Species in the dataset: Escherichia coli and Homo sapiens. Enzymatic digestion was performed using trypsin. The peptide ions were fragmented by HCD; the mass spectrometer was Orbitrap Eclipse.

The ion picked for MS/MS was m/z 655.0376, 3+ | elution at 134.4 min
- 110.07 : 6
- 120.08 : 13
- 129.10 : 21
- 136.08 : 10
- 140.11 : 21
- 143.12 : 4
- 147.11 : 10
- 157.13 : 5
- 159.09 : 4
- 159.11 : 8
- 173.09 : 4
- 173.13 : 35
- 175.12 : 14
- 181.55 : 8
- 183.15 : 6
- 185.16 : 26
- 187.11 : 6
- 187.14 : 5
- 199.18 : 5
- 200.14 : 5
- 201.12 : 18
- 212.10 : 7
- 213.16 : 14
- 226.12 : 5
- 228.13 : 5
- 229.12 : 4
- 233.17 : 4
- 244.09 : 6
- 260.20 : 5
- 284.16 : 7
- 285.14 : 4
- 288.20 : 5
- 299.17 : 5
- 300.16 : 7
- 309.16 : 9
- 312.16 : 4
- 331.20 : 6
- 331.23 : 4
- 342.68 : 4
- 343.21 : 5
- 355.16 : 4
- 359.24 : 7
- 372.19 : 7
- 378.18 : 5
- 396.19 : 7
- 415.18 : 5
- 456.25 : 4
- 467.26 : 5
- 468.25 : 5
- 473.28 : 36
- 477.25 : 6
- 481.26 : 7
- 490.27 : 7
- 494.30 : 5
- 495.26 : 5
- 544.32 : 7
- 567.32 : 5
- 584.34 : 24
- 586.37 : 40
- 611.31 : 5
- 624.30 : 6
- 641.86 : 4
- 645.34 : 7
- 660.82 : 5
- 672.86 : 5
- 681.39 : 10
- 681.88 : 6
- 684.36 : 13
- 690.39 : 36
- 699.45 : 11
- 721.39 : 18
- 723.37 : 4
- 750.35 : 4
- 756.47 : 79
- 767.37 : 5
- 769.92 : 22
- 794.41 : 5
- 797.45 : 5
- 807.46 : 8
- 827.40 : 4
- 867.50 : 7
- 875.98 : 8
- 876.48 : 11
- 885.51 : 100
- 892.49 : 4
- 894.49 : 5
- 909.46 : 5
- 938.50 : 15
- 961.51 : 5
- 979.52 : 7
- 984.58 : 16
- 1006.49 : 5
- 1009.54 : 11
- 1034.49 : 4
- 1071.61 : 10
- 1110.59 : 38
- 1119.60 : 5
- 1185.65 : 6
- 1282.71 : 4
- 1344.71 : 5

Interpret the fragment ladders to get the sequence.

Precursor m/z = 655.0376, charge = 3+, neutral mass = 1962.091 Da.

The y series goes from the C-terminus, and its starting value is water plus a proton (19.018):
y1 175.12: +156.10 = R
y2 288.20: +113.08 = L/I
y3 359.24: +71.04 = A
y4 473.28: +114.04 = N
y5 586.37: +113.09 = L/I
y6 699.45: +113.08 = L/I
y7 756.47: +57.02 = G
y8 885.51: +129.04 = E
y9 984.58: +99.07 = V
y10 1071.61: +87.03 = S
y11 1185.65: +114.04 = N
y12 1282.71: +97.06 = P
Last y ion to whole peptide (MH+): 680.39 = a stretch that the mass alone does not identify

With a proton (1.007) as the starting point, the b ladder from the N-terminus reads:
b2 213.16: +212.15 = maybe L/I + V; order not shown
b? 584.34: +371.18 = a stretch that the mass alone does not identify
b? 681.39: +97.05 = P
b? 892.49: +211.10 = maybe N + P; order not shown
b? 979.52: +87.03 = S

That gives [212.15 Da][371.18 Da]PPNSVEGLLNALR; these steps do not settle the rest. Each L may be isoleucine.

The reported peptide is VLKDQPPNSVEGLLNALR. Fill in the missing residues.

Gap 212.15 -> VL (212.152)
Gap 371.18 -> KDQ (371.180)
Total: 1962.090 Da calculated, 1962.091 Da from the precursor.

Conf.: high
Fragment ions: 159.11 [int(SV-CO)], 175.12 [y1], 185.16 [a2], 187.11 [int(SV)], 200.14 [int(LN-CO)], 212.10 [int(PN)], 213.16 [b2], 226.12 [int(QP)], 228.13 [int(LN)], 229.12 [int(VE)], 244.09 [int(DQ)], 284.16 [b5-NH3²⁺], 288.20 [y2], 299.17 [int(LNA)], 300.16 [int(EGL)], 309.16 [int(PPN)], 359.24 [y3], 372.19 [int(KDQ)], 396.19 [int(PPNS)], 456.25 [y4-NH3], 473.28 [y4], 481.26 [b9-H2O²⁺], 490.27 [b9²⁺], 495.26 [int(PPNSV)], 567.32 [b5-NH3], 584.34 [b5], 586.37 [y5], 624.30 [int(PPNSVE)], 641.86 [y12²⁺], 681.39 [b6], 681.88 [y13-NH3²⁺], 690.39 [y13²⁺], 699.45 [y6], 756.47 [y7], 867.50 [y8-H2O], 875.98 [y16²⁺], 876.48 [y16²⁺ iso1], 885.51 [y8], 892.49 [b8], 961.51 [b9-H2O], 979.52 [b9], 984.58 [y9], 1071.61 [y10], 1185.65 [y11], 1282.71 [y12]
Likely interfering peptide: TVTAMDVVYALK, charge 2, m/z 655.85; its peaks: 147.11 [y1], 201.12 [b2], 260.20 [y2], 331.23 [y3], 494.30 [y4], 807.46 [y7], 938.50 [y8], 1009.54 [y9], 1110.59 [y10]